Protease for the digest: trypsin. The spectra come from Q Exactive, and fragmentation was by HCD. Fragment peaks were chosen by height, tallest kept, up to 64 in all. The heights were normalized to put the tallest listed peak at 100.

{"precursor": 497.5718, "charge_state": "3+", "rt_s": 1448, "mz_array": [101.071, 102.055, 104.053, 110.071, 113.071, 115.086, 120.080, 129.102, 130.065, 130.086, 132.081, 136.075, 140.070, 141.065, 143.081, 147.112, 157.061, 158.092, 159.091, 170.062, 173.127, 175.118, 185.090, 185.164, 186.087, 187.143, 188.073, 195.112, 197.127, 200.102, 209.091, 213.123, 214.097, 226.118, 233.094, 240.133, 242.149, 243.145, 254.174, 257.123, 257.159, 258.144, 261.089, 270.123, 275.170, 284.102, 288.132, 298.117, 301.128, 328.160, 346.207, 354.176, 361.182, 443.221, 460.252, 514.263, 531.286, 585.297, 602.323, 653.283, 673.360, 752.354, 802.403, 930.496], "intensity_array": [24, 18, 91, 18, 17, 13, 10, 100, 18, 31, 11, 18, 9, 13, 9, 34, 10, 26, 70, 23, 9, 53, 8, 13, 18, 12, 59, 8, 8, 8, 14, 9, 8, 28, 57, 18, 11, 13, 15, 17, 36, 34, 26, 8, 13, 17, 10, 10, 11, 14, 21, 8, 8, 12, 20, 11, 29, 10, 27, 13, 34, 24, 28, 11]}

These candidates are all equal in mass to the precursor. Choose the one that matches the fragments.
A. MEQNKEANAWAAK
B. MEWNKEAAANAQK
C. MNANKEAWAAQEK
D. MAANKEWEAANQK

Result: B, MEWNKEAAANAQK.

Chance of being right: 0.99
Peak labels: 101.071: imm(Q) | 102.055: imm(E) | 104.053: imm(M) | 115.086: int. AA-CO | 129.102: y1-H2O | 130.086: y1-NH3 | 143.081: int. AA | 147.112: y1 | 158.092: int. AN-CO | 159.091: imm(W) | 186.087: int. AN | 200.102: int. AQ | 233.094: a2 | 243.145: int. NK | 257.123: int. AAN | 257.159: y2-H2O | 258.144: y2-NH3 | 261.089: b2 | 275.170: y2 | 301.128: int. WN | 328.160: int. AAAN | 346.207: y3 | 443.221: y4-NH3 | 460.252: y4 | 514.263: y5-NH3 | 531.286: y5 | 585.297: y6-NH3 | 602.323: y6 | 673.360: y7 | 802.403: y8 | 930.496: y9